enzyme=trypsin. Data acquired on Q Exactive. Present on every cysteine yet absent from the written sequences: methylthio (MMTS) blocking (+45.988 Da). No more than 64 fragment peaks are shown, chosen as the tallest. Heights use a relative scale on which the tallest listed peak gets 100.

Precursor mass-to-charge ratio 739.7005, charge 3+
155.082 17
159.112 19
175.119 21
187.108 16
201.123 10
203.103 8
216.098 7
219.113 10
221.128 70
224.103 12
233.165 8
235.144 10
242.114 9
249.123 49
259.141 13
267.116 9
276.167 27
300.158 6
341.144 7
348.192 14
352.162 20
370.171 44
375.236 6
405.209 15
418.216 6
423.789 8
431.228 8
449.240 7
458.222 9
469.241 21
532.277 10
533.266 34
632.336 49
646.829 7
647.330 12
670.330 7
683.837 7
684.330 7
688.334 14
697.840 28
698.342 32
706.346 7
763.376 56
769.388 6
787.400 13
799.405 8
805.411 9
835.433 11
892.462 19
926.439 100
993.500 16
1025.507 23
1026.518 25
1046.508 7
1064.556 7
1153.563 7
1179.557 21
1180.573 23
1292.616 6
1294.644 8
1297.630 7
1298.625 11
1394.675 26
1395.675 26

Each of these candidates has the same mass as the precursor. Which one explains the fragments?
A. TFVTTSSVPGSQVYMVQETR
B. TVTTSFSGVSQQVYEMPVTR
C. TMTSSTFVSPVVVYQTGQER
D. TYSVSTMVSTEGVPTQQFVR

Chosen: A (TFVTTSSVPGSQVYMVQETR).

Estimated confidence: 0.99
Identified fragments: y1 +R = 175.119, y2 +T = 276.167, y3 +E = 405.209, y4 +Q = 533.266, y5 +V = 632.336, y6 +M = 763.376, y7 +Y = 926.439, y8 +V = 1025.507, y9 +Q = 1153.563, y11 +GS = 1297.630, y12 +P = 1394.675, y12^2 = 697.840, b2 +TF = 249.123, b3 +V = 348.192, b4 +T = 449.240, y2-NH3 = 259.141, b4-H2O = 431.228, b5-H2O = 532.277, b7-H2O = 706.346, b8-H2O = 805.411, b11-H2O = 1046.508, a2 = 221.128, PG internal = 155.082, SV-CO internal = 159.112, SV internal = 187.108, VT internal = 201.123, TT internal = 203.103, SQ internal = 216.098, PGS-H2O internal = 224.103, PGS internal = 242.114, PGSQ internal = 370.171, VQET internal = 458.222, PGSQV internal = 469.241, y12^2+i = 698.342, y8+i = 1026.518, y12+i = 1395.675